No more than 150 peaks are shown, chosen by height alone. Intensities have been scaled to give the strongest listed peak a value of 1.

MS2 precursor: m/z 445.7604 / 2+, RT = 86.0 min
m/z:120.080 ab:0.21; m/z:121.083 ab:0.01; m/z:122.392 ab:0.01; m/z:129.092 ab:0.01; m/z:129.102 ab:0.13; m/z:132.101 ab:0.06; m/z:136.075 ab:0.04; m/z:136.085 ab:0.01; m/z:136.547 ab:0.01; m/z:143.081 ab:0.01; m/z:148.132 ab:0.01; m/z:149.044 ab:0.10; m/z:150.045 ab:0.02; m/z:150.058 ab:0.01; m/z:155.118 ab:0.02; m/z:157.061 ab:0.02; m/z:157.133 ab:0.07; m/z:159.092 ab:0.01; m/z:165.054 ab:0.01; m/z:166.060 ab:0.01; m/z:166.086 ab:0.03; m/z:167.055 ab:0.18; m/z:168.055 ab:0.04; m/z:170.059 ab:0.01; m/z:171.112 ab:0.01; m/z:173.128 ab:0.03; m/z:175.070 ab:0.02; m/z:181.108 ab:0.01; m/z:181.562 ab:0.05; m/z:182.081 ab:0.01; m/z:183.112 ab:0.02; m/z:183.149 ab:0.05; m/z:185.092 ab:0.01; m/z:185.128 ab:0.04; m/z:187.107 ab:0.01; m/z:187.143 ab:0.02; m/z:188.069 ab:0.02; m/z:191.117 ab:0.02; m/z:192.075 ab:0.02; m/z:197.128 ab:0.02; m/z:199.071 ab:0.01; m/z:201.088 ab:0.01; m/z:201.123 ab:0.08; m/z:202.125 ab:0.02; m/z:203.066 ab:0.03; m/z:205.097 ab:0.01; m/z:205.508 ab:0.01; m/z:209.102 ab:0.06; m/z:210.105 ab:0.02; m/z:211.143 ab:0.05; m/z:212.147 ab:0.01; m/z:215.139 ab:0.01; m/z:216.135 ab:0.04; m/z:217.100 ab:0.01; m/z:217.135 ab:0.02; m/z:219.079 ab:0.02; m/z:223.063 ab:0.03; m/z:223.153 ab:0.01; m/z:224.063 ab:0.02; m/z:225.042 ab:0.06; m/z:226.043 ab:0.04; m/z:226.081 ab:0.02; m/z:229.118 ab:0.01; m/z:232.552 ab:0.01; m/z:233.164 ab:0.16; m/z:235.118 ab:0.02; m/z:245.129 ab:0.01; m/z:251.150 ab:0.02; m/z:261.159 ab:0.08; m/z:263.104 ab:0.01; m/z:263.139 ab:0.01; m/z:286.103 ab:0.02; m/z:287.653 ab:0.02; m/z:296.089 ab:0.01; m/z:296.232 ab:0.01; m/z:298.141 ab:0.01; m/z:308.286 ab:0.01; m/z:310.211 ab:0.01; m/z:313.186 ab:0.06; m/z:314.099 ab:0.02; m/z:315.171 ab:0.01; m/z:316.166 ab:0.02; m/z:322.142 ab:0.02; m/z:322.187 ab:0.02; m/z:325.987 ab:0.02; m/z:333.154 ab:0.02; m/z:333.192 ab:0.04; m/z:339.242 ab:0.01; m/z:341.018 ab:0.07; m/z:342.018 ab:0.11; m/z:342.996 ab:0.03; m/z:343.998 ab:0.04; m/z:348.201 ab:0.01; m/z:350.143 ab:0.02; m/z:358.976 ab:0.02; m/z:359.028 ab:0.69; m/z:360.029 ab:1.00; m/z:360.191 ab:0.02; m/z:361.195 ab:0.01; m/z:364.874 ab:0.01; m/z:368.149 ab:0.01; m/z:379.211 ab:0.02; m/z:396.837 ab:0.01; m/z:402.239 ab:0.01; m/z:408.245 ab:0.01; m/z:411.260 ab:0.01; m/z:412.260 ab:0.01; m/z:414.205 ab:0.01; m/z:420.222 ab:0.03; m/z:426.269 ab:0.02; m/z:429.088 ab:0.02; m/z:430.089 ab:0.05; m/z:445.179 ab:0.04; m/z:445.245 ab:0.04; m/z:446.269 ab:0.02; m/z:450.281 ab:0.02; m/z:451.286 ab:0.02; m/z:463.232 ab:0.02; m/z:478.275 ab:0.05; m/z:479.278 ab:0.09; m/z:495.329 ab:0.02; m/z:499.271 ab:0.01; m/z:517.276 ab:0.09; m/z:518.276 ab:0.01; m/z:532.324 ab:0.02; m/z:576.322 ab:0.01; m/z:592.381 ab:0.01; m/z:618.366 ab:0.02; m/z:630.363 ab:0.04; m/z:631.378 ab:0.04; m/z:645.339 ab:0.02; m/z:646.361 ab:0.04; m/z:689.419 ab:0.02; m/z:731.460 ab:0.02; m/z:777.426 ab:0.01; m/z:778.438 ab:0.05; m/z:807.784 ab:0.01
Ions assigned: 205.097: y1; 333.192: y2; 420.222: y3; 517.276: y4; 630.363: y5; 777.426: y6; 261.159: b2; 316.166: y2-17; 499.271: y4-18; 233.164: a2; 120.080: F immonium; 159.092: W immonium; 121.083: F immonium iso1; 518.276: y4 iso1
Proposed peptides:
1. IFLPSKW [strong]
Mods: none
Calculated monoisotopic mass: 889.5062 Da
Precursor error: +0.1 ppm
Share of listed intensity explained: 13%
Bonds covered: 6 of 6
Source protein: Lysosomal-trafficking regulator (LYST, Q99698)
Protein positions: 1586-1592
Organism: Homo sapiens
Termini: one end was not made by the enzyme
Residues whose order the peaks leave open: none

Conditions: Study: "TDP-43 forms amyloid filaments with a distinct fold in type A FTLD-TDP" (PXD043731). Sample species: Homo sapiens. Protease: chymotrypsin. Acquired on Orbitrap Eclipse with HCD.